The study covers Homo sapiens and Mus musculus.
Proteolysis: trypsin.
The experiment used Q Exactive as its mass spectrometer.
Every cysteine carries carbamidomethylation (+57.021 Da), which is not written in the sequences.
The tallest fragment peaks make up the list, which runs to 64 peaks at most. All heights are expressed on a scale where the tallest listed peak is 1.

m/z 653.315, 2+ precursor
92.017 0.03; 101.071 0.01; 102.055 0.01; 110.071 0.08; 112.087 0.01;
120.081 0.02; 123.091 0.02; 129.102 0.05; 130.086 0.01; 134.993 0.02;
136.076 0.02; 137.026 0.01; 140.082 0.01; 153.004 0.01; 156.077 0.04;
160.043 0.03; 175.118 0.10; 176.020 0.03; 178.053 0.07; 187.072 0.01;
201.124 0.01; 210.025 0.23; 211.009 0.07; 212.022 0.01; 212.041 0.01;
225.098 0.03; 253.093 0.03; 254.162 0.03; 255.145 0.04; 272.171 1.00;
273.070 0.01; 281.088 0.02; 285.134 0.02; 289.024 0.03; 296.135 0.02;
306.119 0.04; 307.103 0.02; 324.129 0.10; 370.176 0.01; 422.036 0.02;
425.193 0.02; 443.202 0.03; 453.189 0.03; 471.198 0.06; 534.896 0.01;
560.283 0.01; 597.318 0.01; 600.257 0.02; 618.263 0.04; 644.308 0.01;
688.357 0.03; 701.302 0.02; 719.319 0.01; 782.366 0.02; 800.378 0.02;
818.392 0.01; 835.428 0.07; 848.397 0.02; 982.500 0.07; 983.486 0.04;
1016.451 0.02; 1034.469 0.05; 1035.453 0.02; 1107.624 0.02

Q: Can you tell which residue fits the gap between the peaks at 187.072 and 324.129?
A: It works out to 137.057, which fits histidine (H) (residue mass 137.059).

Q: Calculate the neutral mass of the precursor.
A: 1304.615 Da, found by subtracting 1.00728 from the m/z and multiplying the difference by 2.

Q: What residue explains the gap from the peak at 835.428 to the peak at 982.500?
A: The two peaks differ by 147.072; this matches phenylalanine (F), residue mass 147.068.

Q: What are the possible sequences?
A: AN(deam)HFFTVTDPR
Confidence: very high, 98%

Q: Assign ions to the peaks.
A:
- 175.12: y1
- 272.17: y2
- 688.36: y6
- 835.43: y7
- 982.50: y8
- 560.28: y9^2
- 187.07: b2
- 324.13: b3
- 471.20: b4
- 618.26: b5
- 719.32: b6
- 818.39: b7
- 1034.47: b9
- 254.16: y2-H2O
- 255.15: y2-NH3
- 370.18: y3-NH3
- 306.12: b3-H2O
- 307.10: b3-NH3
- 453.19: b4-H2O
- 600.26: b5-H2O
- 701.30: b6-H2O
- 800.38: b7-H2O
- 1016.45: b9-H2O
- 296.14: a3
- 443.20: a4
- 644.31: prec-H2O^2
- 201.12: int(TV)
- 225.10: int(N(deam)H-CO)
- 253.09: int(N(deam)H)
- 285.13: int(HF)
- 110.07: immonium H
- 112.09: immonium R-NH3
- 120.08: immonium F

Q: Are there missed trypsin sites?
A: No site was missed.

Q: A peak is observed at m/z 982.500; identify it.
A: The peak at m/z 982.500 comes from y8, that is, the last 8 residues (FFTVTDPR), charge 1+.

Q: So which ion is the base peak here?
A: Peak at m/z 272.171, assigned y2: the last 2 residues (PR), charge 1+.